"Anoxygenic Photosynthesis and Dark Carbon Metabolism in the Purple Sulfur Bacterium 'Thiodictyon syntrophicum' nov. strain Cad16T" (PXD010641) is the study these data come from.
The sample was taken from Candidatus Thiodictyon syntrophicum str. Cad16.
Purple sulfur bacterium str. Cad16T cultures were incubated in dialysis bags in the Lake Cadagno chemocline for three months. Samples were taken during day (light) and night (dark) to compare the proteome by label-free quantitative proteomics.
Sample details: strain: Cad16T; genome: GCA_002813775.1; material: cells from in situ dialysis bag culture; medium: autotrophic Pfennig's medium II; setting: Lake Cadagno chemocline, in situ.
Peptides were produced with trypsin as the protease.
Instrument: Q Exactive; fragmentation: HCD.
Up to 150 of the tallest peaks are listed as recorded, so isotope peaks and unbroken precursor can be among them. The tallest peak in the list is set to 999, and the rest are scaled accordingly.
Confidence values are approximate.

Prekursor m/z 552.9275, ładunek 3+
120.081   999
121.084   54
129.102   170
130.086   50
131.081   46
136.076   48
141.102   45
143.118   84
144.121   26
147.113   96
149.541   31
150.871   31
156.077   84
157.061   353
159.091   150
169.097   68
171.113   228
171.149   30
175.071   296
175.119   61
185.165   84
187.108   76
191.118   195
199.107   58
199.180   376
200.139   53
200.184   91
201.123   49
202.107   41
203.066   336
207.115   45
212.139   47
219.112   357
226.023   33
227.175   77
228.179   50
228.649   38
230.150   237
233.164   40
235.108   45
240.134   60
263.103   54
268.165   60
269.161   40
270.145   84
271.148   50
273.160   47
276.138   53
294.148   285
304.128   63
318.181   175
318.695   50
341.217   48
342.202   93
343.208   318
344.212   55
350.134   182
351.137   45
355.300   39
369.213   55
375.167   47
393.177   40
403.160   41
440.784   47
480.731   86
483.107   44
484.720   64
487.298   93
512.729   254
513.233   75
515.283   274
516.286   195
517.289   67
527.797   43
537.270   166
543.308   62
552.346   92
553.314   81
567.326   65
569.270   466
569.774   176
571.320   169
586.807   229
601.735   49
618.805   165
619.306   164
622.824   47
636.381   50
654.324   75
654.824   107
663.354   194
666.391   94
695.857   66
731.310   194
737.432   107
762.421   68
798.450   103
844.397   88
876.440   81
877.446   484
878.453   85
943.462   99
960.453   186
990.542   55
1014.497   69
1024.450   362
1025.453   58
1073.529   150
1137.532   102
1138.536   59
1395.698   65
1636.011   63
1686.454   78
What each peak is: 147.113 y1, 294.148 y2, 1024.450 y8, 512.729 y8++, 1137.532 y9, 569.270 y9++, 618.805 y10++, 654.324 y11++, 203.066 b2, 350.134 b3, 129.102 y1-H2O, 130.086 y1-NH3, 230.150 y2-CH4SO, 276.138 y2-H2O, 960.453 y8-CH4SO, 480.731 y8-CH4SO++, 1073.529 y9-CH4SO, 537.270 y9-CH4SO++, 586.807 y10-CH4SO++, 403.160 b4-H2O, 175.071 a2, 318.181 int(FAV), 341.217 int(AVLG), 120.081 imm(F), 159.091 imm(W), 121.084 imm(F) isotope, 351.137 b3 isotope, 513.233 y8++ isotope, 569.774 y9++ isotope, 619.306 y10++ isotope, 654.824 y11++ isotope, 1025.453 y8 isotope, 1138.536 y9 isotope
Peptide: SDFAVLGTWRDDM(+15.99)K
Est. probability: 0.99
Next best: none
Monoisotopic mass: 1655.7614 Da
Precursor error: -0.4 ppm
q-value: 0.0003
Protein match: Dissimilatory-type sulfite reductase subunit alpha (THSYN_22545, A0A2K8UCY6)
Position in protein: 225-238